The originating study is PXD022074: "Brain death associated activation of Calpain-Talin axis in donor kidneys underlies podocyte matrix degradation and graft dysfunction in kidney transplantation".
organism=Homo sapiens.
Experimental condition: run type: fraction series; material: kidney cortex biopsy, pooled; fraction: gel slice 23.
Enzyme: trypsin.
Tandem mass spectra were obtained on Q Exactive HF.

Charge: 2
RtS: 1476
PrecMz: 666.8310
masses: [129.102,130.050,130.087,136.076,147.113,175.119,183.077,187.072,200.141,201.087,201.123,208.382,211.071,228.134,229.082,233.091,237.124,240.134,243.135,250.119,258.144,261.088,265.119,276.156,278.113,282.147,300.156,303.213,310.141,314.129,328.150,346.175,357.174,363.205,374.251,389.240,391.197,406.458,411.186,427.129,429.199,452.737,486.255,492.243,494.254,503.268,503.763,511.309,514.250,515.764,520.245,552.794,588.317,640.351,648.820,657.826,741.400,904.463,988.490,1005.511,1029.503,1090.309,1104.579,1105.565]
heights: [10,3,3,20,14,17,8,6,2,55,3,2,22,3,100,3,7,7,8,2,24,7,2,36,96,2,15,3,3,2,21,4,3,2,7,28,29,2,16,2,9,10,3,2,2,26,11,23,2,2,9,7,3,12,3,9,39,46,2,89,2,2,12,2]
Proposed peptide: [Acetyl]-DAVTYTEHAKR
Match confidence: likely, 75%
Neutral mass: 1331.647 Da
Peak labels:
- 130.050: a1
- 136.076: Y immonium
- 175.119: y1
- 200.141: int. AK
- 201.087: a2
- 201.123: int. VT
- 211.071: b2-18
- 229.082: b2
- 237.124: int. TY-28
- 265.119: int. TY
- 300.156: a3
- 303.213: y2
- 310.141: b3-18
- 328.150: b3
- 374.251: y3
- 411.186: b4-18
- 429.199: b4
- 452.737: y7^2+
- 494.254: y8-18^2+
- 511.309: y4
- 552.794: y9^2+
- 588.317: y10^2+
- 640.351: y5
- 657.826: p-18^2+
- 741.400: y6
- 904.463: y7
- 988.490: y8-17
- 1005.511: y8
- 1104.579: y9